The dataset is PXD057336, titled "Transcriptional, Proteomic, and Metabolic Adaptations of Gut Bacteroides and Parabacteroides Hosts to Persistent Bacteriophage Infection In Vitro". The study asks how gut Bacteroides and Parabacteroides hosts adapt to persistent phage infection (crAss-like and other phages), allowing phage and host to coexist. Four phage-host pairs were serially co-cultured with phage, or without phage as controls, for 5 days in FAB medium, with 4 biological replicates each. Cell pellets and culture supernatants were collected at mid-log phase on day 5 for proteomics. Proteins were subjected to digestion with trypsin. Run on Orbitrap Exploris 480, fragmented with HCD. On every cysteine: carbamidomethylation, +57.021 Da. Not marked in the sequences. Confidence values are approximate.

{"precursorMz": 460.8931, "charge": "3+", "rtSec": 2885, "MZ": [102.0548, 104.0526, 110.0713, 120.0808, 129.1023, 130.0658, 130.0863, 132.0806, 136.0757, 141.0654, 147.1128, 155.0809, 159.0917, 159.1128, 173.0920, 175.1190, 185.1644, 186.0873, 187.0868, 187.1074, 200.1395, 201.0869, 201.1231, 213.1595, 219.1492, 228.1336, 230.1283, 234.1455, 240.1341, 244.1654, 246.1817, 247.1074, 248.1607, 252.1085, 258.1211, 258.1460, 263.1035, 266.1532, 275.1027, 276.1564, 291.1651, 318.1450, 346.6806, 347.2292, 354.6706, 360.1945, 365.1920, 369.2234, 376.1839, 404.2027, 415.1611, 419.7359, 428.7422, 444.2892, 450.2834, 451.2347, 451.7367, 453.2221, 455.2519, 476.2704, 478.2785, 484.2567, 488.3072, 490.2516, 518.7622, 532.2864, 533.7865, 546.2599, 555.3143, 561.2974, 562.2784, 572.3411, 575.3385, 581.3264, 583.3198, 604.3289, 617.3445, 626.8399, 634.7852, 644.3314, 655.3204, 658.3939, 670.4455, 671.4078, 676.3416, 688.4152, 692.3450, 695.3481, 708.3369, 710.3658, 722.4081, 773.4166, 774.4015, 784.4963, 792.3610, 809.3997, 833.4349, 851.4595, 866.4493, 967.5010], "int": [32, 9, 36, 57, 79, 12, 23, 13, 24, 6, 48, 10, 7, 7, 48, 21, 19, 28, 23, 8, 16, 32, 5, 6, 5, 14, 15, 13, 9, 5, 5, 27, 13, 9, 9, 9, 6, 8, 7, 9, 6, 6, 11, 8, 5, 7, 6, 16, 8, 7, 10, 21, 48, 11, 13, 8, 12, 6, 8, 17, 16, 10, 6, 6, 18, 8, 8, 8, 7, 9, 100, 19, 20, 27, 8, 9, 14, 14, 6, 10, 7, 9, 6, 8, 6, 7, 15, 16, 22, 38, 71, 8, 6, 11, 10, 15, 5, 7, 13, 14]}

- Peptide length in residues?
  Its length is 12 residues.

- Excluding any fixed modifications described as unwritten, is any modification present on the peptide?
  Modifications to report: none.

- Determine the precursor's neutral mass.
  M = (m/z − 1.00728) × 3 = 1379.657 Da.

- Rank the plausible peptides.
  AWSGGIYDEARR
Confidence: 99%
Competing matches: none found

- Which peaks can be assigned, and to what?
  y10^2 at 562.28, E immonium at 102.05, Y immonium at 136.08, y1 at 175.12, y9^2 at 518.76, a2 at 230.13, y6-NH3 at 792.36, b2 at 258.12, y4^2 at 266.15, y11^2 at 655.32, W immonium at 159.09, y8^2 at 490.25
Another precursor seems to contribute: HNILPLSK [z=2] - y1 at 147.11, y2 at 234.15, b2 at 252.11, y3 at 347.23, b3 at 365.19, b4 at 478.28, y6 at 670.45, b6 at 688.42, y7 at 784.50